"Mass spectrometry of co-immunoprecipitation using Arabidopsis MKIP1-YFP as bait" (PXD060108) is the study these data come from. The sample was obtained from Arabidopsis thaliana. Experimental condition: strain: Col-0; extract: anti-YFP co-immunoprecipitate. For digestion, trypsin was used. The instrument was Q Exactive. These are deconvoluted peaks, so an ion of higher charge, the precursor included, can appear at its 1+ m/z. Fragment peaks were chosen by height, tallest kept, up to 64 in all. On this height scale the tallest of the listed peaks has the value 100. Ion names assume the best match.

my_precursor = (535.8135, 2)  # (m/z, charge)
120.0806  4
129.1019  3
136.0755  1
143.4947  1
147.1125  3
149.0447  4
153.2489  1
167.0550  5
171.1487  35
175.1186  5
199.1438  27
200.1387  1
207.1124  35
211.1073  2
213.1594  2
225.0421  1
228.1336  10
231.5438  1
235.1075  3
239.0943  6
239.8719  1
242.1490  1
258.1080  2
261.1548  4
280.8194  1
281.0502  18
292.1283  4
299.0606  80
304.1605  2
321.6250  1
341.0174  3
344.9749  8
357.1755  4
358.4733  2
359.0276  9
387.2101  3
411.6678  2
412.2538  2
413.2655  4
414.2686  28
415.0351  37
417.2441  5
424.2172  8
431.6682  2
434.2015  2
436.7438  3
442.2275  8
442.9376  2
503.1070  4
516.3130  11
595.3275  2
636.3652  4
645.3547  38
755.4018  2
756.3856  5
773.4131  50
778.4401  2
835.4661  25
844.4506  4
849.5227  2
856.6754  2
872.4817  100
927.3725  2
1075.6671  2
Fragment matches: y1 175.1186, y2 304.1605, y3 417.2441, y4 516.3130, y5 645.3547, y6 773.4131, y6 2+ 387.2101, y7 872.4817, y7 2+ 436.7438, b2 199.1438, y6-H2O 755.4018, y6-NH3 756.3856, b6-H2O 636.3652, a2 171.1487, int(VQ-CO) 200.1387, int(VL) 213.1594, int(VQ) 228.1336, int(QE) 258.1080, int(VQE) 357.1755
Possible sequences:
1. VVVQEVLER | 0.99
Theoretical neutral mass: 1069.6132 Da | Error: -0.7 ppm | Intensity explained: 47% | Bond coverage: 7 of 8 | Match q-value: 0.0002 | Measured neutral mass: 1069.612 Da